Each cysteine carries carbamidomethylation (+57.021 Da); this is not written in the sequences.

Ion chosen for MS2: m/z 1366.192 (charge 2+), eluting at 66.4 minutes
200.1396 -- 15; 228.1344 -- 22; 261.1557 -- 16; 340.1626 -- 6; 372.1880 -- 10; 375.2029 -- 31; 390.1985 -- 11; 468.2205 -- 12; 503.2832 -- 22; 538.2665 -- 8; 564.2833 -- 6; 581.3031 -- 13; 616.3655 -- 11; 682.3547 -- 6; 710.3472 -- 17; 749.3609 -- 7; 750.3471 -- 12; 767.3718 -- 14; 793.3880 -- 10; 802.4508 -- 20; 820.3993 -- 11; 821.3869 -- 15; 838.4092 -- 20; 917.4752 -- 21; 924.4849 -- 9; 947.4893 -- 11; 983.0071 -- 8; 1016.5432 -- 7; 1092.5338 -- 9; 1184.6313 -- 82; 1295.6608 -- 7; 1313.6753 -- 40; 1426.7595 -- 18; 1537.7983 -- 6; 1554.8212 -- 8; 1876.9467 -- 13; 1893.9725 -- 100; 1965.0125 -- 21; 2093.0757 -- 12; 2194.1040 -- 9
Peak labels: 261.1557 = y2 +NK; 390.1985 = y3 +E; 503.2832 = y4 +L; 616.3655 = y5 +L; 802.4508 = y6 +W; 917.4752 = y7 +D; 1016.5432 = y8 +V; 1184.6313 = y10 +PA; 1313.6753 = y11 +E; 1426.7595 = y12 +I; 1554.8212 = y13 +Q; 1893.9725 = y16 +PNQ; 947.4893 = y16^2; 1965.0125 = y17 +A; 983.0071 = y17^2; 2093.0757 = y19 +GA; 2194.1040 = y20 +T; 228.1344 = b2 +NI; 375.2029 = b3 +F; 538.2665 = b4 +Y; 767.3718 = b7 +TGA; 838.4092 = b8 +A; 372.1880 = y3-18; 1295.6608 = y11-18; 1537.7983 = y13-17; 1876.9467 = y16-17; 749.3609 = b7-18; 750.3471 = b7-17; 820.3993 = b8-18; 821.3869 = b8-17; 200.1396 = a2; 340.1626 = internal PNQ; 468.2205 = internal PNQQ; 581.3031 = internal PNQQI; 682.3547 = internal PAVDWL; 710.3472 = internal PNQQIE
Call: NIFYTGAAPNQQIEPAVDWLLENK
Est. probability: 99%
Could also be: none close
Mods: none
Explained intensity: 95%
Cleavages seen: 17 of 23
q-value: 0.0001
From protein: Negative aliphatic amidase regulator (amiC, P74390)
Residues: 164-187

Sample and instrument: The material is from Synechocystis sp. PCC 6803 substr. GT-I. Recorded for this sample: strain: PCC 6803 substrain GT-I; material: cells; medium: BG-11; setting: turbidostat photobioreactor, artificial day-night light regime, 7% CO2. Digest: trypsin. Peptides were fragmented with HCD and the spectra were recorded on Q Exactive HF.